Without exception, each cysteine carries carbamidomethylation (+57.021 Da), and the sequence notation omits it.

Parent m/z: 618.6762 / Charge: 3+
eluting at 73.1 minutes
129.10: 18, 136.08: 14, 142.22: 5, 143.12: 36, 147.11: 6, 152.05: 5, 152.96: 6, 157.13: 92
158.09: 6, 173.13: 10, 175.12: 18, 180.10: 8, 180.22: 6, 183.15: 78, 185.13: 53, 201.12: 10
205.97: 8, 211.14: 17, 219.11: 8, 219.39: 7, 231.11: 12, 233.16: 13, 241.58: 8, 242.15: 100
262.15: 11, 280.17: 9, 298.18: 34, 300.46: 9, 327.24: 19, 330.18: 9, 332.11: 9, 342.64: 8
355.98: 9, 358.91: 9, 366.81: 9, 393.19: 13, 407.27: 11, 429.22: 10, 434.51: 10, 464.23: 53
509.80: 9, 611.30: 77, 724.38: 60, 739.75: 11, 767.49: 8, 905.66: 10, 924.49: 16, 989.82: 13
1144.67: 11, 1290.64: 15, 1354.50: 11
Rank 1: AIGIPISMFTVIFAMSR, 99%
Modified residues: none
Monoisotopic mass: 1852.9943 Da
Precursor error: +6.7 ppm
Backbone bonds with an ion: 9 of 16
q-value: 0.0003
Neutral mass: 1853.007 Da
Order taken from the database: A1-I2, I4-F9, T10-V11
Assignments: 175.12 is y1, 262.15 is y2, 393.19 is y3, 464.23 is y4, 611.30 is y5, 724.38 is y6, 924.49 is y8, 185.13 is b2, 242.15 is b3, 158.09 is y1-NH3, 157.13 is a2, 173.13 is internal IS-CO, 183.15 is internal IP-CO, 201.12 is internal IS, 211.14 is internal IP, 219.11 is internal FA, 280.17 is internal PIS-H2O, 298.18 is internal PIS, 429.22 is internal PISM

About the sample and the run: Species: Vibrio anguillarum. The peptides come from proteins digested with trypsin. Mass spectrometer: Q Exactive. Fragmentation method: HCD.